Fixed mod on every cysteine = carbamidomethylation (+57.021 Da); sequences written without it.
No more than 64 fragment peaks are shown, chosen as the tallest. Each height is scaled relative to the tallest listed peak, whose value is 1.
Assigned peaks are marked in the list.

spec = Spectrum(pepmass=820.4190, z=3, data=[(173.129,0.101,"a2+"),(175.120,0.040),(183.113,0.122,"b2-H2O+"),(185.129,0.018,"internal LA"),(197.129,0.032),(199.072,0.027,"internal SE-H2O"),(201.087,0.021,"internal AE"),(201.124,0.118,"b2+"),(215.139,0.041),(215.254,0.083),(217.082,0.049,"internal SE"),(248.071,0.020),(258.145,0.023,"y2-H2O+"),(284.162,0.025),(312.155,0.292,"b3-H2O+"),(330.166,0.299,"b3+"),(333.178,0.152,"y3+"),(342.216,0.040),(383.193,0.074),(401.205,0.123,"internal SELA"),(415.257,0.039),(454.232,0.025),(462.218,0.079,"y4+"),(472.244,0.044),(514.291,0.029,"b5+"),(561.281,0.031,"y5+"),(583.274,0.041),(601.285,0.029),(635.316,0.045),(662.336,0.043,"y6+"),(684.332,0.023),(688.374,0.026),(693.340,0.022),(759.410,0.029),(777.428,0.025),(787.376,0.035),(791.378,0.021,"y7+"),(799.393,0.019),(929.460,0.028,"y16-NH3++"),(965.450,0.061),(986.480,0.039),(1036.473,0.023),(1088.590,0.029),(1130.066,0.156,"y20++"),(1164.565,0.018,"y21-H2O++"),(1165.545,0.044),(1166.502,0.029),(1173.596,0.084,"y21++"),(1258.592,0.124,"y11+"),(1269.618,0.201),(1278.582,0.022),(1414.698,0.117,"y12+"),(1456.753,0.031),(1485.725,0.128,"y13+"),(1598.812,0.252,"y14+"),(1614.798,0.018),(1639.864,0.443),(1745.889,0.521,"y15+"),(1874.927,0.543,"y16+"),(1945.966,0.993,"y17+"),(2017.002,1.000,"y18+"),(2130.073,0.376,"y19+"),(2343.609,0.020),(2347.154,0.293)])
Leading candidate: ISELAAEFIARPQNQETVEGEK
ID confidence: 0.99
Alternatives: none
PTMs: none; Matched intensity: 75%; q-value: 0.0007; Organism: Danio rerio; Neutral mass: 2458.235 Da

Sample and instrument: Biological source: Danio rerio. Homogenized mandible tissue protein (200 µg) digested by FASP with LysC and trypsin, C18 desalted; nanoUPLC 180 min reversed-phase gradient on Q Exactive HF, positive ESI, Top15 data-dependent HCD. Sample details: material: regenerating mandible tissue. Digestion of the proteins employed trypsin. What were the spectra measured on? Q Exactive HF. Fragments with a clear isotope pattern were recalculated as singly charged ions.